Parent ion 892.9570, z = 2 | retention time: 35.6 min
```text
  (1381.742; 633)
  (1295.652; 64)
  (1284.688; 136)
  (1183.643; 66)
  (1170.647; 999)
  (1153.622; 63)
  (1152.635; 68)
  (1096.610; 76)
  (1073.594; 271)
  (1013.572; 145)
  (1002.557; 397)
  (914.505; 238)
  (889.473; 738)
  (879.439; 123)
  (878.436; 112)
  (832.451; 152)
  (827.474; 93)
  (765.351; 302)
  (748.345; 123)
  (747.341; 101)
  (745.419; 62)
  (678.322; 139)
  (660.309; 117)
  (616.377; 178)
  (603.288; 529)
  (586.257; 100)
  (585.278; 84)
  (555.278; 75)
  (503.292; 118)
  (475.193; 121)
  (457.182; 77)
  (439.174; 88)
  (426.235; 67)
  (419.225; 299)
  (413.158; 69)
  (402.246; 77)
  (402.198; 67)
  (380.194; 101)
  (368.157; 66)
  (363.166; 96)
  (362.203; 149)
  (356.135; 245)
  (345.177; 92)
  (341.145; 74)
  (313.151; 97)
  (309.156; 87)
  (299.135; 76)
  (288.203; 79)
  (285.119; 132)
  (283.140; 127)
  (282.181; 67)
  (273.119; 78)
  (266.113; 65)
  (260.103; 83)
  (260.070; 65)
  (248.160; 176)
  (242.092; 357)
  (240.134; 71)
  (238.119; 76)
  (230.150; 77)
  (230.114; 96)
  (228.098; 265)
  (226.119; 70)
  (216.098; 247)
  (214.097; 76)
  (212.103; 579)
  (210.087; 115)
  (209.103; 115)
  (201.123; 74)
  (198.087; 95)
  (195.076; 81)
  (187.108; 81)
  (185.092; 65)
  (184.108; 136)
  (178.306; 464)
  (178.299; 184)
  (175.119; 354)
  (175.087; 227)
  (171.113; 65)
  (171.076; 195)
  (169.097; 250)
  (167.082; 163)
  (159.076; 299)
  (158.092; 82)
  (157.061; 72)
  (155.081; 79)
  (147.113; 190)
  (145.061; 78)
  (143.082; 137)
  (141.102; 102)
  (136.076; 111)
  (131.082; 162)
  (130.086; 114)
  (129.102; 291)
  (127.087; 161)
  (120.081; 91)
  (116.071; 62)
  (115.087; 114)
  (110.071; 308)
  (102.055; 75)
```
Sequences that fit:
1) SAGSTPNPALGSEITNLR (99%)
Mods: none | Theoretical neutral mass: 1783.9064 Da | Error: -3.9 ppm | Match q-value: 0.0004 | Stretches of unproven order: S1-A2, S4-T5
Fragment ions: 1170.647 [y11] | 889.473 [y8] | 1381.742 [y13] | 1002.557 [y9] | 175.119 [y1] | 765.351 [b9-H2O] | 159.076 [b2] | 1073.594 [y10] | 216.098 [b3] | 616.377 [y5] | 131.082 [a2] | 832.451 [y7] | 1284.688 [y12] | 285.119 [b4-H2O] | 283.140 [int(NPA)] | 879.439 [b10-H2O 13C] | 503.292 [y4] | 878.436 [b10-H2O] | 380.194 [int(PNPA)] | 313.151 [int(TPN)] | 198.087 [b3-H2O] | 309.156 [int(PNP)] | 158.092 [y1-NH3] | 288.203 [y2] | 402.246 [y3] | 102.055 [imm E] | 555.278 [int(PALGSE)] | 1152.635 [y11-H2O] | 282.181 [int(PAL)] | 426.235 [int(PALGS)] | 1153.622 [y11-NH3] | 745.419 [y6]

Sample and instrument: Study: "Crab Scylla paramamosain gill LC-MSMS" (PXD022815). The sample originates from Scylla paramamosain. Digestion enzyme: trypsin. MS/MS on Orbitrap Fusion Lumos, fragmentation by HCD.